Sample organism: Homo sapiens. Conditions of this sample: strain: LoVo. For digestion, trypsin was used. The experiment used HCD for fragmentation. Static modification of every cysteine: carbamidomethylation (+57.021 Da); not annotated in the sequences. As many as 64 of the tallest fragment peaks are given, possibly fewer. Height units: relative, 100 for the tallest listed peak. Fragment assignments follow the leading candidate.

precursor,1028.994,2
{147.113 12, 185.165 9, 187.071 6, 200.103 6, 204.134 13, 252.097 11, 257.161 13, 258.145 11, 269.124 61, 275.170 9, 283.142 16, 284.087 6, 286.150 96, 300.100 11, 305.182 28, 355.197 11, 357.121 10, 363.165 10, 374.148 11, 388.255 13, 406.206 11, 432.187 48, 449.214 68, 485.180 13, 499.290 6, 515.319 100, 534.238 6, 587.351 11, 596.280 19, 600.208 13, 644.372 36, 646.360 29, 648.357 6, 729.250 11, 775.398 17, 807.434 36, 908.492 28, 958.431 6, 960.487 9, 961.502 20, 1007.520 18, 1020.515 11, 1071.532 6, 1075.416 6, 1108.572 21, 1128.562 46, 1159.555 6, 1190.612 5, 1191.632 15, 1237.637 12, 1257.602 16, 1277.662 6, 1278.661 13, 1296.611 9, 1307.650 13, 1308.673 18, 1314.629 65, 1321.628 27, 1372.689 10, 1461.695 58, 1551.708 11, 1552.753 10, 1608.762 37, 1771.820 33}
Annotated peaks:
147.113 → y1
187.071 → internal GE
200.103 → internal AQ
257.161 → y2-H2O
258.145 → y2-NH3
269.124 → b2-NH3
275.170 → y2
286.150 → b2
388.255 → y3
432.187 → b3-NH3
449.214 → b3
499.290 → y4-NH3
587.351 → y5
596.280 → b4
644.372 → y6
807.434 → y7
908.492 → y8
1071.532 → y9
1128.562 → y10
1257.602 → y11
1296.611 → y12-H2O
1314.629 → y12
1461.695 → y13
1608.762 → y14
1771.820 → y15
Likeliest peptide: [Carbamyl]-NKYFFGEGYTYGAQLQK
Probability correct: 0.99
Explained intensity: 57%
Protein: RNA demethylase ALKBH5 (ALKBH5, Q6P6C2)
Location: 131-147
Protein's organism: Homo sapiens
Precursor neutral mass: 2055.973 Da